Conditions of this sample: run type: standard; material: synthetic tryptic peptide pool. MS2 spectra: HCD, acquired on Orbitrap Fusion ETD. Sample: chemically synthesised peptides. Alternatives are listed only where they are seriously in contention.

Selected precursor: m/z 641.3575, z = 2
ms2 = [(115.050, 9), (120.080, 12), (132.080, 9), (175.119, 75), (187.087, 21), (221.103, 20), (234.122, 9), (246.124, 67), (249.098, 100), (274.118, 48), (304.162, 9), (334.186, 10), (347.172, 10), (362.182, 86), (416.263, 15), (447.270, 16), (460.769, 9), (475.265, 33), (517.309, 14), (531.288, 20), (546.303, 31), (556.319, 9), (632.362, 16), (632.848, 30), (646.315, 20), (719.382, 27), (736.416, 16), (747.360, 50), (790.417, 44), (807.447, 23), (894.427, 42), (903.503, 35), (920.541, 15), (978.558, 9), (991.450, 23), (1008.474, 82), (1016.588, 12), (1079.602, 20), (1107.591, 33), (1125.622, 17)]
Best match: [-17.0265]-QHLLAYLRER
Chance of being right: 0.99
Competing matches: none close
PTMs: cyclisation to pyroglutamate on the N-terminus
Formula: C58H92N18O15
Explained intensity: 59%
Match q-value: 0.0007
Precursor neutral mass: 1280.700 Da
Order taken from the database: Q1-H2, Y6-R8
Marked peaks:
  175.119 y1
  221.103 a2
  249.098 b2
  304.162 y2
  334.186 a3
  362.182 b3
  447.270 a4
  460.769 y7++
  475.265 b4
  517.309 y8++
  546.303 b5
  556.319 y4-NH3
  632.848 parent-NH3++
  719.382 y5-NH3
  736.416 y5
  790.417 y6-NH3
  807.447 y6
  903.503 y7-NH3
  920.541 y7
  978.558 b8
  1016.588 y8-NH3
  1079.602 a9
  1107.591 b9
Looks chimeric with: SWNFTDDQIR [z=2] - b2 274.118, y3 416.263, y4 531.288, y5 646.315, y6 747.360, y7 894.427, y8 1008.474